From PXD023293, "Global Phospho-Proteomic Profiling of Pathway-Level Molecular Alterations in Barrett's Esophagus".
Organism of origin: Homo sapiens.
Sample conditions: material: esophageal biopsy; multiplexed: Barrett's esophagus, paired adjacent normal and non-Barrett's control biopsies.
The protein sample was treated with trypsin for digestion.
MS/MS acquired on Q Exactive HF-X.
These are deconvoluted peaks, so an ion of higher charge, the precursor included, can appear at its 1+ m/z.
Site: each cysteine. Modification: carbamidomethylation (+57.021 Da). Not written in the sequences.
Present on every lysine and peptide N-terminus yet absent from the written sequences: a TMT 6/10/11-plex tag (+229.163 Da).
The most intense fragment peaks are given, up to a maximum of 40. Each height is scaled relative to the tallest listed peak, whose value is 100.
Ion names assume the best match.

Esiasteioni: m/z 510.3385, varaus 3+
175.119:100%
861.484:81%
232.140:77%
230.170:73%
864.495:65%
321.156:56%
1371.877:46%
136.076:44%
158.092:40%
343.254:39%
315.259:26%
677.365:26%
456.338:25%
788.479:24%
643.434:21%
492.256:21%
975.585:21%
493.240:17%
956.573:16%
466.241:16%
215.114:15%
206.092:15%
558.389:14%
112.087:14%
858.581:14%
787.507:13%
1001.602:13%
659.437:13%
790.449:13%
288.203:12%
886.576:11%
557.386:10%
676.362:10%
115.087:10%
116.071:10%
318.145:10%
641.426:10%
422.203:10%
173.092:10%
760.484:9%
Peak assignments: intact tag (230.170), y4+ (643.434), b3+ (787.507), a4+ (858.581), b4+ (886.576)
Potential peptides:
1) EAKVPVAK (confidence 0.55)
2) LQGSKRILR (confidence 0.15)
3) other (confidence 0.30)
More than one peptide fits the precursor and some of the fragments.
Neutral mass: 1527.994 Da